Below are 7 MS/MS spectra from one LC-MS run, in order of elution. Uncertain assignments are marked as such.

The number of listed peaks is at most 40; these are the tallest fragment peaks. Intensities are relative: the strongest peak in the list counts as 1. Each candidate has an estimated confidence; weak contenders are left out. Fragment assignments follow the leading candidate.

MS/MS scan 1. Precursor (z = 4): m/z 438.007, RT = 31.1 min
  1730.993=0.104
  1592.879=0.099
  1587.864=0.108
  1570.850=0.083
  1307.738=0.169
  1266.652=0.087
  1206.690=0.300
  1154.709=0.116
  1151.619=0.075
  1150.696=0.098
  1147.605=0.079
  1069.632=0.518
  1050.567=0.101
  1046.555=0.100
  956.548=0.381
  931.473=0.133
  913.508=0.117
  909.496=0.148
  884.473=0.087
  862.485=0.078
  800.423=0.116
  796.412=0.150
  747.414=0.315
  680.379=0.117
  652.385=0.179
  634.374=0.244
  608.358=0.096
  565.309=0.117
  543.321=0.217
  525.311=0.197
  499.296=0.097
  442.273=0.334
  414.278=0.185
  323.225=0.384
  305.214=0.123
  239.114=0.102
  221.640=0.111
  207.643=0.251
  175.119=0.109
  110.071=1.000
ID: not identified

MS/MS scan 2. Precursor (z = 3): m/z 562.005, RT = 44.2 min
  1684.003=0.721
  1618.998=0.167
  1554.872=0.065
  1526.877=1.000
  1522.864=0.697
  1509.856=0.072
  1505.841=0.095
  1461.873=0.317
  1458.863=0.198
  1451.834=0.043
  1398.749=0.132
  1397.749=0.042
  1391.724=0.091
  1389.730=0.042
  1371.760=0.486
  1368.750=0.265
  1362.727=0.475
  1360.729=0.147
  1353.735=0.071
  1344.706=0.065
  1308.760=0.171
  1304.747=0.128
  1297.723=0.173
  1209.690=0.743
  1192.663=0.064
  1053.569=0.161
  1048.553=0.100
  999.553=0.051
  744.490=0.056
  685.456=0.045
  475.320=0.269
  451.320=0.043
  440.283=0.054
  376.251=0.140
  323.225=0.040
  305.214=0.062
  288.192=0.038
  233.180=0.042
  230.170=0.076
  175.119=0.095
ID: unassigned

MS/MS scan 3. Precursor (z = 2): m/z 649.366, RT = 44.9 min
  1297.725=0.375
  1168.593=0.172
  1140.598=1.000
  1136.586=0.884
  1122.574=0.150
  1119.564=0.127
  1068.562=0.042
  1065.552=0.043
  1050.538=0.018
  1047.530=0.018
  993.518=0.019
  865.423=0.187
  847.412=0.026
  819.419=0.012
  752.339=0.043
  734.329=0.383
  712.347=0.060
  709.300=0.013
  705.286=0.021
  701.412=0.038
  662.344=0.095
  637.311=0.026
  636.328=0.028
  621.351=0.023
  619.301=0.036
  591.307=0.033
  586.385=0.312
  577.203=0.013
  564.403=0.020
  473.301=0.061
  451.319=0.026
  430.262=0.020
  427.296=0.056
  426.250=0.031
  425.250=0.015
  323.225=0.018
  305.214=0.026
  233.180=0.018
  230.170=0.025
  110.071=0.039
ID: no reliable match

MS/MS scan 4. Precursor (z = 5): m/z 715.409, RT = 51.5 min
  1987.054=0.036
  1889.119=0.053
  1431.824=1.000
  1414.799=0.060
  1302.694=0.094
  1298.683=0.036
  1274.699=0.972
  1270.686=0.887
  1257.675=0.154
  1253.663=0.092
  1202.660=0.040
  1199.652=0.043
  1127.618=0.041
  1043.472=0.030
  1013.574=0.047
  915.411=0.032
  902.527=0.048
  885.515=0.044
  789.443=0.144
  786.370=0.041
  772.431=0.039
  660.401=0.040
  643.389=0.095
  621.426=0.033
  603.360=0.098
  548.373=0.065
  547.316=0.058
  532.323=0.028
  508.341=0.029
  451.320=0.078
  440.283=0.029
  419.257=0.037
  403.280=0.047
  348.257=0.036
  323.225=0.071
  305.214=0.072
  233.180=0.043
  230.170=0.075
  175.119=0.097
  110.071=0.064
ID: not identified

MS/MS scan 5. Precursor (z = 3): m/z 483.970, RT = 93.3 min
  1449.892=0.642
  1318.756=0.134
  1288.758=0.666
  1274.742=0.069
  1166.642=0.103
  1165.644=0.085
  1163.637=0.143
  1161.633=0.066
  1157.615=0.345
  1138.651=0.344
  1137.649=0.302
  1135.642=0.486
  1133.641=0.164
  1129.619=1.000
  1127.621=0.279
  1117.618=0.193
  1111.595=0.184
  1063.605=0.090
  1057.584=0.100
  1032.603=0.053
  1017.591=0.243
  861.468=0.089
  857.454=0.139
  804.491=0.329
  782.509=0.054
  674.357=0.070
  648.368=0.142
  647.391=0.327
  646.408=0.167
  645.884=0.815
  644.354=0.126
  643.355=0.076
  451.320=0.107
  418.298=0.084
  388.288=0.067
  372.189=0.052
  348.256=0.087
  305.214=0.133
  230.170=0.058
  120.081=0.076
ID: unassigned

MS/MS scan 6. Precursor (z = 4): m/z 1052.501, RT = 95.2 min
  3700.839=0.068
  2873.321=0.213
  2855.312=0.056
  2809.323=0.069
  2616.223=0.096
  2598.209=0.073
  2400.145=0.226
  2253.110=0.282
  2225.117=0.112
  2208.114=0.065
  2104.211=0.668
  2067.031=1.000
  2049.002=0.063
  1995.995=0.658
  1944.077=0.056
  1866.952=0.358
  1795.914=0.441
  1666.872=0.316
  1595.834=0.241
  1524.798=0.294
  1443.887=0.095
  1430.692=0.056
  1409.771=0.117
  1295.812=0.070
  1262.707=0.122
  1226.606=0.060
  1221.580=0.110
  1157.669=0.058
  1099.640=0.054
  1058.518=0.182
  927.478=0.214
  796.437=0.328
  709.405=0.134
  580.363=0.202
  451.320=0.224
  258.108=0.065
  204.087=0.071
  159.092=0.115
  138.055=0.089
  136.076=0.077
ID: unidentified

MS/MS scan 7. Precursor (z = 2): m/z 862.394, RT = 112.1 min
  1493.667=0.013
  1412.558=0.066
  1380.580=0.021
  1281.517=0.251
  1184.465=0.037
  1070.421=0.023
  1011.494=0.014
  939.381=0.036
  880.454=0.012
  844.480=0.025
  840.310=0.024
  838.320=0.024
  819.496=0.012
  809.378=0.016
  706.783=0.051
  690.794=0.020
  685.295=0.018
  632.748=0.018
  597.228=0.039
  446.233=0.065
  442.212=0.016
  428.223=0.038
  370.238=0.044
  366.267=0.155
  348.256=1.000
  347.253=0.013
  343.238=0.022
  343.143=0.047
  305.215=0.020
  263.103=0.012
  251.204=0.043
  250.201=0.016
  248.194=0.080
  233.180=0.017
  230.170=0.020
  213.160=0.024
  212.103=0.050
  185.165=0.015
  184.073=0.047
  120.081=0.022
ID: unknown

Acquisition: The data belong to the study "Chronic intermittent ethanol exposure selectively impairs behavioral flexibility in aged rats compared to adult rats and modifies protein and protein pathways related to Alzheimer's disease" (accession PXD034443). Material from Rattus norvegicus was analysed. Experimental condition: material: hippocampus; time: aged (70 weeks old at start); tmt mix: ethanol gavage and water gavage rats; fraction: 22. The peptides result from digestion with trypsin. The instrument in this experiment was Q Exactive HF.